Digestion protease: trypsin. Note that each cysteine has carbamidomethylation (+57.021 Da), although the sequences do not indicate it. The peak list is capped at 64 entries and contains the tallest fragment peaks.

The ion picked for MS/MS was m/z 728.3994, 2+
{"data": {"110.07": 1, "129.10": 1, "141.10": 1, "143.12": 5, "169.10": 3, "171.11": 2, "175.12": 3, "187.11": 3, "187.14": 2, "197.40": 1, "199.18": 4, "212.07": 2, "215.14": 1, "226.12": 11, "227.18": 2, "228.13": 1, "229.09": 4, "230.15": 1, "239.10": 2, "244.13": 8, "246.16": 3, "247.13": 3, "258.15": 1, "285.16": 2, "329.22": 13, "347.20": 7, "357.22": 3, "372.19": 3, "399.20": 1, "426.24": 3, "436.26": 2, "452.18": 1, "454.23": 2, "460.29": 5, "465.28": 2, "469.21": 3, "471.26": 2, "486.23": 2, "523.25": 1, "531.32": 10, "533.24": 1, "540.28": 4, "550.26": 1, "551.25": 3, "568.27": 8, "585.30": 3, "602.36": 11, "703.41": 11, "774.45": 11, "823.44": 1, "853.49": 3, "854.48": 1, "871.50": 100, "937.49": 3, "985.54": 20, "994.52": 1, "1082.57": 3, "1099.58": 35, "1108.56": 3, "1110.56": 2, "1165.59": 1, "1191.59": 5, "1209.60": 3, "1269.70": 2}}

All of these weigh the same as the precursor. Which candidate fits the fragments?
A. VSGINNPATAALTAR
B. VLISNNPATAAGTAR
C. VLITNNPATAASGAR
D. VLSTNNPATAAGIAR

A: VSGINNPATAALTAR.

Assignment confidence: 0.99
Fragment annotation: y1 175.12 | y2 246.16 | y3 347.20 | y4 460.29 | y5 531.32 | y6 602.36 | y7 703.41 | y8 774.45 | y9 871.50 | y9 2+ 436.26 | y10 985.54 | y11 1099.58 | y13 1269.70 | b2 187.11 | b3 244.13 | b4 357.22 | b5 471.26 | b6 585.30 | y9-H2O 853.49 | y9-NH3 854.48 | y11-NH3 1082.57 | b2-H2O 169.10 | b3-H2O 226.12 | b5-NH3 454.23 | b6-NH3 568.27 | a4 329.22 | int(GI-CO) 143.12 | int(GI) 171.11 | int(LT-CO) 187.14 | int(LT) 215.14 | int(IN) 228.13 | int(NN) 229.09 | int(SGI) 258.15 | int(GIN) 285.16 | int(SGIN) 372.19 | int(GINN) 399.20